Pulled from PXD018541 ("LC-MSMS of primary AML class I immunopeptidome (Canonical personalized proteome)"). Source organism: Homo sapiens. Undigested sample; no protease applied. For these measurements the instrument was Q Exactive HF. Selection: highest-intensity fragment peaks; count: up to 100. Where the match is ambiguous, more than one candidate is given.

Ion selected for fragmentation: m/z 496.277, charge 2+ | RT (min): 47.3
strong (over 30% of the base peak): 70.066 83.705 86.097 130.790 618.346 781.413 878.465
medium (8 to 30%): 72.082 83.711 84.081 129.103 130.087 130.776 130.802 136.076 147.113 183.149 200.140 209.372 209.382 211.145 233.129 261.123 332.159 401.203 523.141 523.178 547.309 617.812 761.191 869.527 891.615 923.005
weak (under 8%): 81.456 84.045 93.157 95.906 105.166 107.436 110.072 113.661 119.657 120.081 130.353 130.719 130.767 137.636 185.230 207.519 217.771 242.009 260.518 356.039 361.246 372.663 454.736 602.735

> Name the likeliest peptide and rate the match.
1. IPYAGETLK | 0.99

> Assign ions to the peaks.
y1 = 147.113; y3 = 361.246; y5 = 547.309; y6 = 618.346; y7 = 781.413; y8 = 878.465; b2 = 211.145; y1-H2O = 129.103; y1-NH3 = 130.087; a2 = 183.149; int(PY-CO) = 233.129; int(PY) = 261.123; int(PYA) = 332.159; int(GETL) = 401.203; imm(P) = 70.066; imm(E-H2O) = 84.045; imm(K-NH3) = 84.081; imm(L/I) = 86.097; imm(Y) = 136.076